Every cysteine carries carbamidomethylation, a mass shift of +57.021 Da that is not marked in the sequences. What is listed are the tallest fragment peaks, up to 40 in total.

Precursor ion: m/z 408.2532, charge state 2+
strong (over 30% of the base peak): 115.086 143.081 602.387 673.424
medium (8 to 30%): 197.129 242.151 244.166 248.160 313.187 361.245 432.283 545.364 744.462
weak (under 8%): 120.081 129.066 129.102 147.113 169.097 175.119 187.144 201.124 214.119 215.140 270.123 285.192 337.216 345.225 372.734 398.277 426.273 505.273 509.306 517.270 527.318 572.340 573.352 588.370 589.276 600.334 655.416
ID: AAAGLALTK
P(correct): 99%
Modifications: none; Chemical formula: C36H66N10O11; Error: +0.7 ppm; Cleavages seen: 8 of 8; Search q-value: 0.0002
Assigned peaks:
a2 115.09
internal-AG 129.07
y1-H2O 129.10
b2 143.08
y1 147.11
internal-LT-CO 187.14
internal-LT-H2O 197.13
b3 214.12
internal-LT 215.14
internal-AGL 242.15
y2 248.16
internal-AAGL 313.19
y7(2+) 337.22
y3 361.25
y8(2+) 372.73
y4 432.28
y5 545.36
y6 602.39
y7-H2O 655.42
y7 673.42
y8 744.46

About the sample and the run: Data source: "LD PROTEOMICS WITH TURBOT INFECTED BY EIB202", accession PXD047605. This sample is of Scophthalmus maximus origin. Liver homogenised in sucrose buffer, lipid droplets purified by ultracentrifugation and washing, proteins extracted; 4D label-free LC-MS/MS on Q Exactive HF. Sample details: material: liver lipid droplets; time: 48 hours post-injection; treatment: PBS injection (control). Proteolytic enzyme: trypsin. How were the spectra acquired? On Q Exactive HF, using HCD.